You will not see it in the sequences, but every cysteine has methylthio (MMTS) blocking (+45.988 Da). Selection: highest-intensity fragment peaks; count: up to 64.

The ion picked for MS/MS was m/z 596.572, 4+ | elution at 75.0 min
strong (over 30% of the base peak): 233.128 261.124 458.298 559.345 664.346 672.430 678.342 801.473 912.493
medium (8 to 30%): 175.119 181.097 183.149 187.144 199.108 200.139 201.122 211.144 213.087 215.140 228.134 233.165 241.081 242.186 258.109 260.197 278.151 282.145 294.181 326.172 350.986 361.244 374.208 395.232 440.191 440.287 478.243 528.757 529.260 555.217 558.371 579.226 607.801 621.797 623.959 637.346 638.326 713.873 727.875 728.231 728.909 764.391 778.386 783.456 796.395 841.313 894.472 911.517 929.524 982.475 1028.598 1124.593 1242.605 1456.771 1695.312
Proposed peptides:
* TGGSHDKIWPYIVQEITPTLK, probability 99%
Modified residues: none
Share of listed intensity explained: 65%
Bond coverage: 13 of 20
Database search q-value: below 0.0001
Explained peaks:
| m/z | ion |
|---|---|
| 181.10 | int TP-H2O |
| 187.14 | int IT-CO |
| 199.11 | int TP |
| 200.14 | int VQ-CO |
| 215.14 | int IT |
| 228.13 | int VQ |
| 233.13 | int PY-CO |
| 242.19 | y2-H2O |
| 258.11 | int QE |
| 260.20 | y2 |
| 261.12 | int PY |
| 361.24 | y3 |
| 374.21 | int PYI |
| 440.19 | b5 |
| 440.29 | y4-H2O |
| 458.30 | y4 |
| 555.22 | b6 |
| 559.35 | y5 |
| 621.80 | b11^2+ |
| 672.43 | y6 |
| 678.34 | b12^2+ |
| 727.88 | b13^2+ |
| 778.39 | b8-H2O |
| 783.46 | y7-H2O |
| 796.40 | b8 |
| 801.47 | y7 |
| 911.52 | y8-H2O |
| 929.52 | y8 |
| 982.48 | b9 |
| 1028.60 | y9 |

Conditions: Source species: Diaphorina citri. The study compares protein profiles of blue and non-blue (gray and yellow) color morphs of the Asian citrus psyllid, which differ in flight capacity and in how efficiently they transmit the Huanglongbing-associated bacterium. It also asks how infection with that bacterium changes the abundance of immunity-related proteins in each morph. Digestion was done with trypsin. Spectra from Q Exactive.